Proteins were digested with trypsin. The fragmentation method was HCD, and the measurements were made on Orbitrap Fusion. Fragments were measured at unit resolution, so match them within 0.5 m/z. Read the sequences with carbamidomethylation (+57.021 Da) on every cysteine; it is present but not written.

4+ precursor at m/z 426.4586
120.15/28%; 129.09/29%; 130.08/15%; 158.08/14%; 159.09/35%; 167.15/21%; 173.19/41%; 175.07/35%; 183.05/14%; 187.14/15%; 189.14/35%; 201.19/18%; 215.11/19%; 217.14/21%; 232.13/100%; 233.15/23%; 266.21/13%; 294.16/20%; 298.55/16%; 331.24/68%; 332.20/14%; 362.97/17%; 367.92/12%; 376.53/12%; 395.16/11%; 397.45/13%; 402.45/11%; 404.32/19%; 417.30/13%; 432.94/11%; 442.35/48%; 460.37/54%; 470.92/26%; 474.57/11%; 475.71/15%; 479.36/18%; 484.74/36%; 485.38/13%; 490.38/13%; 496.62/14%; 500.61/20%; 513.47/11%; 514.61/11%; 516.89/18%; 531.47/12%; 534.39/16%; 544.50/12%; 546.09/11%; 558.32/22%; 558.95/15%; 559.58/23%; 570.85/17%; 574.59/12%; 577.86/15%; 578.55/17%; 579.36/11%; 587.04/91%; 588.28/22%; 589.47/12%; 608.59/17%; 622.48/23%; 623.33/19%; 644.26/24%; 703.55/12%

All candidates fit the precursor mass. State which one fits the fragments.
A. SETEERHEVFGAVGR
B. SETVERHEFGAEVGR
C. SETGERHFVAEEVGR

(B)

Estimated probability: 0.99
Peak identities: 120.15 is imm(F), 158.08 is y1-NH3, 175.07 is y1, 189.14 is a2, 215.11 is y2-NH3, 217.14 is b2, 232.13 is y2, 331.24 is y3, 417.30 is b4, 432.94 is y8^2, 460.37 is y4, 484.74 is b8^2, 558.32 is b9^2, 587.04 is b10^2, 588.28 is y6, 622.48 is b11^2